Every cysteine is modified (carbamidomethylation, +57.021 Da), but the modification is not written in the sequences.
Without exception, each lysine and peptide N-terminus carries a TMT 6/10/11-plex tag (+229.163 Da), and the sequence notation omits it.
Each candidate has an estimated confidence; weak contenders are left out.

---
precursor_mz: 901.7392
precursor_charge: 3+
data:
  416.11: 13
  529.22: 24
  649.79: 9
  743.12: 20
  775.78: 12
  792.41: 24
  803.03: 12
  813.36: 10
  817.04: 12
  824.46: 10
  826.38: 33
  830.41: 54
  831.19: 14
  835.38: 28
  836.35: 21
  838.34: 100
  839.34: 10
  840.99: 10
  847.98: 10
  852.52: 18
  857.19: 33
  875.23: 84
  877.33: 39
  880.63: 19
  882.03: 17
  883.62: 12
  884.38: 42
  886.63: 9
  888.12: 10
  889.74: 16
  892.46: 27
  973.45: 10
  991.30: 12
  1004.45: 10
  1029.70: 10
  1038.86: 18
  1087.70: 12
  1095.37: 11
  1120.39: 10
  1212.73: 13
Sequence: unidentified

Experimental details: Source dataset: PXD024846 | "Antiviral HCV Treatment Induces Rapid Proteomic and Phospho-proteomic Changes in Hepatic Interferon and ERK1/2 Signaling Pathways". The sample comes from Homo sapiens. Experimental condition: material: liver biopsy; clinical group: chronic hepatitis C virus infection; treatment: before and after direct-acting antiviral therapy mixed in TMT plex. Measured on Orbitrap Fusion. MS2 resolution: low (0.5 m/z tolerance).